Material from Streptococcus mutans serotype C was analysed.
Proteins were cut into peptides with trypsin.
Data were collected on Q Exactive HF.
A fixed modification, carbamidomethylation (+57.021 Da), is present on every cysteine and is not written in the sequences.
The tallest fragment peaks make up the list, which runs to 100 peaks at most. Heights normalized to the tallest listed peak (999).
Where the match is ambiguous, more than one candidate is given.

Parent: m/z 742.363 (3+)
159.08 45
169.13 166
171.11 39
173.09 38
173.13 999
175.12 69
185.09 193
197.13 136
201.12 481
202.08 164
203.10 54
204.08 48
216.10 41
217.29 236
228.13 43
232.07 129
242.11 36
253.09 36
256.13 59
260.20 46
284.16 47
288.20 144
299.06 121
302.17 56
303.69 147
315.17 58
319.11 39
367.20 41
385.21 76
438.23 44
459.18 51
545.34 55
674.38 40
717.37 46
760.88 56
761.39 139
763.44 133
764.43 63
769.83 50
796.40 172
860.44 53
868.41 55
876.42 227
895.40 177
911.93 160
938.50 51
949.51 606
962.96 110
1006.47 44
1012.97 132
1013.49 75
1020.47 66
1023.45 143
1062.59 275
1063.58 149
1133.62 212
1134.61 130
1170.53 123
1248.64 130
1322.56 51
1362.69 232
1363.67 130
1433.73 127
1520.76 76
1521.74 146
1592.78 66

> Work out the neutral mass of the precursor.
Result 2224.067 Da; calc: (m/z − 1.00728) × 3.

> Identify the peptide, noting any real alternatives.
SITTACASANDAIGEAFREIK
P(correct): 90%

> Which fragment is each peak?
260.20 -> y2 | 545.34 -> y4 | 763.44 -> y6 | 949.51 -> y8 | 1062.59 -> y9 | 1133.62 -> y10 | 1248.64 -> y11 | 1362.69 -> y12 | 1433.73 -> y13 | 717.37 -> y13 2+ | 1520.76 -> y14 | 760.88 -> y14 2+ | 796.40 -> y15 2+ | 876.42 -> y16 2+ | 911.93 -> y17 2+ | 1012.97 -> y19 2+ | 201.12 -> b2 | 302.17 -> b3 | 438.23 -> y7-NH3 2+ | 284.16 -> b3-H2O | 385.21 -> b4-H2O | 173.13 -> a2 | 159.08 -> internal AS | 171.11 -> internal IG | 185.09 -> internal TT-H2O | 203.10 -> internal TT | 204.08 -> internal AC-CO | 232.07 -> internal AC | 319.11 -> internal CAS

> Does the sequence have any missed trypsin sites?
1; cleavage was missed after R18.

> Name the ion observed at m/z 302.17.
m/z 302.17 is due to b3, that is, the first 3 residues (SIT), charge 1+.

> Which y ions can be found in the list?
y2, y4, y6, y8, y9, y10, y11, y12, y13, y14, y15, y16, y17 and y19.

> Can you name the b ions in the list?
b2 and b3.